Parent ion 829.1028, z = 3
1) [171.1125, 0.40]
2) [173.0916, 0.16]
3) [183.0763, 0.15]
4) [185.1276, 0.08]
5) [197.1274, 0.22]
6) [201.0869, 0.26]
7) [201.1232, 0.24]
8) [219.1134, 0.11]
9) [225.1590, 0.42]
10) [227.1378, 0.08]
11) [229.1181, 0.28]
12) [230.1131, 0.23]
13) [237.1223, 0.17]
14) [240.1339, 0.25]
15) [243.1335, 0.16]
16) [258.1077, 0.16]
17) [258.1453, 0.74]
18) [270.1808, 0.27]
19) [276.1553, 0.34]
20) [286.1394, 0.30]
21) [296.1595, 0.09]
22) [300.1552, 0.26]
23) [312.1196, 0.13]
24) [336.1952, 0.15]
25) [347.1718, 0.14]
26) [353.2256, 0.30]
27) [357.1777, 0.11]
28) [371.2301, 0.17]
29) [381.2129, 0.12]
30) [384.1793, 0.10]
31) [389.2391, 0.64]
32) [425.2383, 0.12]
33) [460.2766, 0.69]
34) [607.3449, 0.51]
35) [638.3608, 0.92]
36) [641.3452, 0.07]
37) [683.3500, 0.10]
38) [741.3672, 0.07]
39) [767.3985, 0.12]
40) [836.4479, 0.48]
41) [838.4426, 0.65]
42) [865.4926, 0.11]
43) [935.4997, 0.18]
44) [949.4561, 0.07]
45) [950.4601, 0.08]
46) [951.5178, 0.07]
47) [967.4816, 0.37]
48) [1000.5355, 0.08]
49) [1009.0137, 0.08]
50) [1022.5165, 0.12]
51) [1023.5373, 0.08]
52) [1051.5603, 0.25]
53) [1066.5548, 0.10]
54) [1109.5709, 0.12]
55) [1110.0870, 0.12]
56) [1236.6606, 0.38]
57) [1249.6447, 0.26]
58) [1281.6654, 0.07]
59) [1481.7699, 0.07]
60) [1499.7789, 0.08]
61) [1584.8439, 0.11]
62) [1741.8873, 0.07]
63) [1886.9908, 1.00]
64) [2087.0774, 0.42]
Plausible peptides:
#1 LGVEAEPVRLGDINGETQFALEK (prob. 0.95)
Mods: none
Formula: C109H177N29O37
Calculated monoisotopic mass: 2484.2860 Da
Intensity explained: 67%
Order not shown by the fragments: L1-G2, A5-E6, P7-R9, L10-D12, I13-N14, G15-E16, T17-Q18, E22-K23
Annotated peaks: b2 (171.1125); int. EA-28 (173.0916); int. EA-18 (183.0763); int. AL (185.1276); int. PV (197.1274); int. EA (201.0869); int. VE-28 (201.1232); int. FA (219.1134); int. VE (229.1181); int. TQ (230.1131); int. LE (243.1335); y2-18 (258.1453); b3 (270.1808); y2 (276.1553); int. GVE (286.1394); int. VEA (300.1552); int. QFA (347.1718); int. GVEA (357.1777); y3-18 (371.2301); b4-18 (381.2129); y3 (389.2391); y4 (460.2766); y5 (607.3449); int. PVRLGD (638.3608); y7 (836.4479); b9 (951.5178); y9 (1022.5165); b12 (1236.6606); y11 (1249.6447); y17 (1886.9908); y19 (2087.0774)

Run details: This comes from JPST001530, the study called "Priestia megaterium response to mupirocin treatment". The biological material was derived from Priestia megaterium NBRC 15308 = ATCC 14581. Sample details: strain: NBRC 15308 (ATCC 14581). The proteins had been digested by trypsin. Spectra from Q Exactive.